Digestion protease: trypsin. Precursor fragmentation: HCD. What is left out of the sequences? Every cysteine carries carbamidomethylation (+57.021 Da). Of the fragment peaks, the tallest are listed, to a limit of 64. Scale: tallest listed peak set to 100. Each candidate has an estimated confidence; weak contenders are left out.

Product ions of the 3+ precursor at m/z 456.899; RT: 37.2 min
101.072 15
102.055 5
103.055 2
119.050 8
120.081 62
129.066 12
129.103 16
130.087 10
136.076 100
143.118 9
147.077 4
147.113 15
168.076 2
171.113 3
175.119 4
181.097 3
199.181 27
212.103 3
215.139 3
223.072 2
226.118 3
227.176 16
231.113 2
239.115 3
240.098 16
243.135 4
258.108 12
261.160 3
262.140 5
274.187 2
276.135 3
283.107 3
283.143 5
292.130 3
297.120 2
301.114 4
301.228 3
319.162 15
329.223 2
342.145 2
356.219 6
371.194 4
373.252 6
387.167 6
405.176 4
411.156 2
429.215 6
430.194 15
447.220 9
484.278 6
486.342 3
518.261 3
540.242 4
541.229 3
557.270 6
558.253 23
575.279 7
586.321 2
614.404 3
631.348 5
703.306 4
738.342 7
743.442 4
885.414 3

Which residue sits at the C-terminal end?
Lysine [K].

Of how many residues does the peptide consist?
11 amino acid residues.

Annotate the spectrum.
147.11  y1 +K
262.14  y2 +D
319.16  y3 +G
447.22  y4 +Q
575.28  y5 +Q
738.34  y6 +Y
885.41  y7 +F
227.18  b2 +LI
356.22  b3 +E
484.28  b4 +Q
631.35  b5 +F
129.10  y1-H2O
130.09  y1-NH3
429.22  y4-H2O
430.19  y4-NH3
557.27  y5-H2O
558.25  y5-NH3
199.18  a2
215.14  internal IE-CO
240.10  internal EQ-H2O
243.14  internal IE
258.11  internal EQ
276.14  internal QF
292.13  internal YQ
301.11  internal QGD
371.19  internal IEQ
387.17  internal EQF-H2O
405.18  internal EQF
518.26  internal IEQF
101.07  immonium Q
102.06  immonium E
120.08  immonium F
136.08  immonium Y

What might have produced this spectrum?
LIEQFYQQGDK - firm

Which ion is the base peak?
The m/z 136.076 peak is immonium Y, meaning the immonium ion of tyrosine.

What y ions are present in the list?
y1, y2, y3, y4, y5, y6 and y7.

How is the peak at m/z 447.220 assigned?
The ion observed at m/z 447.220 is y4. It represents the last 4 residues (QGDK), charge 1+.

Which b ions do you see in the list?
b2, b3, b4 and b5.